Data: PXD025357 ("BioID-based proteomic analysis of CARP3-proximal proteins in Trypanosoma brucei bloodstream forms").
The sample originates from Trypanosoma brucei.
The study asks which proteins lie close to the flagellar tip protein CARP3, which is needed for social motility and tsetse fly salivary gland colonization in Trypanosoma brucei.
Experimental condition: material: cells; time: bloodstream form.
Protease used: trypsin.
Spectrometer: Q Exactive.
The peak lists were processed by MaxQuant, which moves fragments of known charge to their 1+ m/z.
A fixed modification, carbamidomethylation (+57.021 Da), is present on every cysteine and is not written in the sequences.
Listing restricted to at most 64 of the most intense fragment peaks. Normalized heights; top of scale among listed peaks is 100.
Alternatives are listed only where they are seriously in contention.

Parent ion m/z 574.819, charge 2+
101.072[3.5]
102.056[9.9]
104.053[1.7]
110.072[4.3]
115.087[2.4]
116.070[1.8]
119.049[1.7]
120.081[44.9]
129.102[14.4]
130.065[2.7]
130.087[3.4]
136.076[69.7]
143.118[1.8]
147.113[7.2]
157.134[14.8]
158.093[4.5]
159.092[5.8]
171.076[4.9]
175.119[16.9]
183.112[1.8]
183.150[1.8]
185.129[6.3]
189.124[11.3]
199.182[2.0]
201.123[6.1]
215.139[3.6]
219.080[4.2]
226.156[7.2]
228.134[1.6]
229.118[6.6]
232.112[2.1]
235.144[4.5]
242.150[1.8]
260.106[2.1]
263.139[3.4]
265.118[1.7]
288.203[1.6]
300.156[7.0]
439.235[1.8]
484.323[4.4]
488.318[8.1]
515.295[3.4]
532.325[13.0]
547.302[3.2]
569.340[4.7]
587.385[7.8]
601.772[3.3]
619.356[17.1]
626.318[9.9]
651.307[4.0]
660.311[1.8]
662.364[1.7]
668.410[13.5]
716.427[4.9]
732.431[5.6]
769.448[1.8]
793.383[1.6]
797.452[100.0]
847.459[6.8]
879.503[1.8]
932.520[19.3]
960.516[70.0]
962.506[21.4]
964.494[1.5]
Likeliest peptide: ALRDIVEYVA
Assignment confidence: near certain
Theoretical neutral mass: 1147.6237 Da
Bond coverage: 5 of 9
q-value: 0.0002
Protein: Nucleoside hydrolase, putative (Tb07.26A24.720, Q57X73)
Position in protein: 348-357
Protein's organism: Trypanosoma brucei
Order taken from the database: A1-L2, R3-I5, V9-A10
Marked peaks:
101.072[3.5] "?"
102.056[9.9] "imm(E)"
104.053[1.7] "?"
110.072[4.3] "?"
115.087[2.4] "?"
116.070[1.8] "?"
119.049[1.7] "?"
120.081[44.9] "?"
129.102[14.4] "?"
130.065[2.7] "?"
130.087[3.4] "?"
136.076[69.7] "imm(Y)"
143.118[1.8] "?"
147.113[7.2] "?"
157.134[14.8] "a2"
158.093[4.5] "?"
159.092[5.8] "?"
171.076[4.9] "?"
175.119[16.9] "?"
183.112[1.8] "?"
183.150[1.8] "?"
185.129[6.3] "b2"
189.124[11.3] "y2"
199.182[2.0] "?"
201.123[6.1] "internal DI-CO"
215.139[3.6] "?"
219.080[4.2] "?"
226.156[7.2] "?"
228.134[1.6] "?"
229.118[6.6] "internal DI"
232.112[2.1] "?"
235.144[4.5] "internal YV-CO"
242.150[1.8] "?"
260.106[2.1] "?"
263.139[3.4] "internal YV"
265.118[1.7] "?"
288.203[1.6] "?"
300.156[7.0] "?"
439.235[1.8] "b4-NH3"
484.323[4.4] "?"
488.318[8.1] "?"
515.295[3.4] "?"
532.325[13.0] "?"
547.302[3.2] "?"
569.340[4.7] "b5"
587.385[7.8] "?"
601.772[3.3] "?"
619.356[17.1] "?"
626.318[9.9] "?"
651.307[4.0] "?"
660.311[1.8] "?"
662.364[1.7] "?"
668.410[13.5] "b6"
716.427[4.9] "?"
732.431[5.6] "?"
769.448[1.8] "?"
793.383[1.6] "?"
797.452[100.0] "b7"
847.459[6.8] "?"
879.503[1.8] "?"
932.520[19.3] "a8"
960.516[70.0] "b8"
962.506[21.4] "?"
964.494[1.5] "?"